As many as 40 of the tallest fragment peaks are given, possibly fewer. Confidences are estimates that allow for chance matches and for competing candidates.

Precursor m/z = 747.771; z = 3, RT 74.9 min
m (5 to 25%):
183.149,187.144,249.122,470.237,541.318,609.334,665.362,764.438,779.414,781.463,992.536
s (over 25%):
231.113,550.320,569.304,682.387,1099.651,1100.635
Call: [Carbamidomethyl]-LNGQVLVFTLPLTDQVSVIK 0.40
Precursor neutral mass: 2240.291 Da
Matched peaks: 231.11 internal FT-H2O, 249.12 internal FT, 470.24 b4+, 541.32 y10-H2O++, 550.32 y10++, 569.30 b5+, 665.36 b6-NH3+, 682.39 b6+, 764.44 b7-NH3+, 781.46 b7+, 1099.65 y10+

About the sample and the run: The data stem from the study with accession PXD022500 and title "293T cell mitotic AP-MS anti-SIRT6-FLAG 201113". Sample organism: Homo sapiens. The study asks how SIRT6 and the anaphase-promoting complex (APC/C) regulate each other during mitosis. HEK293T cells stably expressing FLAG-tagged SIRT6 or an empty vector were arrested in mitosis with paclitaxel, and anti-FLAG immunoprecipitates were analysed by affinity purification mass spectrometry to find SIRT6 interaction partners. Recorded for this sample: strain: HEK293T; material: cells; treatment: paclitaxel (mitotic arrest); time: mitosis; medium: DMEM with 10% fetal bovine serum; extract: anti-FLAG immunoprecipitation, in-gel digest. The digesting enzyme was trypsin. Tandem mass spectra were obtained on Q Exactive HF by means of HCD fragmentation.